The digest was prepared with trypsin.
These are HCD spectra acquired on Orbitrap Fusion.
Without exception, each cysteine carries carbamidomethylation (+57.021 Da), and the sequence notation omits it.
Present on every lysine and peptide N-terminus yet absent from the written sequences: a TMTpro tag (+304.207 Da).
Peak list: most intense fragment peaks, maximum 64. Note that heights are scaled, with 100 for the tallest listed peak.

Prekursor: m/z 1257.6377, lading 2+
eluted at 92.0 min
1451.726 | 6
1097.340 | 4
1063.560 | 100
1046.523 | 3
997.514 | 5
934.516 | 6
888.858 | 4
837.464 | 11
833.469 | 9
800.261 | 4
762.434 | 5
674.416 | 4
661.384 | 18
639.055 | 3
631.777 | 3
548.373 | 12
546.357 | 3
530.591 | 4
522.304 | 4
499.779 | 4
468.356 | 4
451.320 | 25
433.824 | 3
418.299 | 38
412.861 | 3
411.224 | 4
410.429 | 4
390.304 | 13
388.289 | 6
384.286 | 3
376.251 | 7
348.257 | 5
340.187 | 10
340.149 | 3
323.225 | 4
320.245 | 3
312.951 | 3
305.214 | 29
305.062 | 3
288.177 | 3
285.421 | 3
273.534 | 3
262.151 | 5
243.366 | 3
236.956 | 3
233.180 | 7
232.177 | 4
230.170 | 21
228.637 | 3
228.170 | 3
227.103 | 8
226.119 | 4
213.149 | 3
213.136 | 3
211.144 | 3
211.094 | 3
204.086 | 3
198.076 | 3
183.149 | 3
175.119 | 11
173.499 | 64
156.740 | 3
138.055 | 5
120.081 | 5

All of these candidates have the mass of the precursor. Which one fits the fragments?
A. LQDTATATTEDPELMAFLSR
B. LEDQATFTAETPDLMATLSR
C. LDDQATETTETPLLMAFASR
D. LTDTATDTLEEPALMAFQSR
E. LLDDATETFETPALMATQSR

Answer: A, LQDTATATTEDPELMAFLSR.

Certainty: 0.99
Marked peaks: 175.119 y1 +R, 262.151 y2 +S, 522.304 y4 +FL, 837.464 y7 +LMA, 1063.560 y9 +PE, 418.299 b1 +L, 546.357 b2 +Q, 661.384 b3 +D, 762.434 b4 +T, 833.469 b5 +A, 934.516 b6 +T, 1451.726 b11, 390.304 a1, 227.103 internal-PE, 340.187 internal-PEL, 120.081 imm F, 305.214 whole tag